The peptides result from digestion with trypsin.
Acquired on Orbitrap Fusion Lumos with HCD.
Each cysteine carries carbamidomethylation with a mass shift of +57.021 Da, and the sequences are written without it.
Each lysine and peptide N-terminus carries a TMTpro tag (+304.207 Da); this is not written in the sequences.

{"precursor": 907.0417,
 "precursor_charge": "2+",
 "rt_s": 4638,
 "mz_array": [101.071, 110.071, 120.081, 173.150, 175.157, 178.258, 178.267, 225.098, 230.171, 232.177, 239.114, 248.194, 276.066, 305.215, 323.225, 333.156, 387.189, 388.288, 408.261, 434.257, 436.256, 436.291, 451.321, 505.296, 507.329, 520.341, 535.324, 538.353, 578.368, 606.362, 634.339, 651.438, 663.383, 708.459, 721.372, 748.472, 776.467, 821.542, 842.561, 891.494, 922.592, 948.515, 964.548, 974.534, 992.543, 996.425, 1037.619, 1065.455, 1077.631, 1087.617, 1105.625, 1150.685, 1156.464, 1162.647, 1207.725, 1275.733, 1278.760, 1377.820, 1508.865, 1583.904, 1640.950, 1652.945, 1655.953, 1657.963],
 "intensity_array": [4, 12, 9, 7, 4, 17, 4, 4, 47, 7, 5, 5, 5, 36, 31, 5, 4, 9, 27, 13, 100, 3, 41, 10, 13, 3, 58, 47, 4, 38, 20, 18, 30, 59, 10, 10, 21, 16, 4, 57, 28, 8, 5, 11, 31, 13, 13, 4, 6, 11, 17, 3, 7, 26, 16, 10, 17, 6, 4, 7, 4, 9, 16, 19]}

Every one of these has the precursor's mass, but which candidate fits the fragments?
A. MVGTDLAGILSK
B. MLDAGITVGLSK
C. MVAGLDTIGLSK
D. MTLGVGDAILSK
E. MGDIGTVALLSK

Choose C, MVAGLDTIGLSK.

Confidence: very strong
Ions assigned: 451.321 = y1 | 538.353 = y2 | 651.438 = y3 | 708.459 = y4 | 821.542 = y5 | 922.592 = y6 | 1037.619 = y7 | 1207.725 = y9 | 1278.760 = y10 | 1377.820 = y11 | 436.256 = b1 | 535.324 = b2 | 606.362 = b3 | 663.383 = b4 | 776.467 = b5 | 891.494 = b6 | 992.543 = b7 | 1105.625 = b8 | 1162.647 = b9 | 1275.733 = b10 | 520.341 = y2-H2O | 974.534 = b7-H2O | 1087.617 = b8-H2O | 408.261 = a1 | 507.329 = a2 | 578.368 = a3 | 748.472 = a5 | 964.548 = a7 | 1077.631 = a8 | 387.189 = int GLDT | 305.215 = tag ion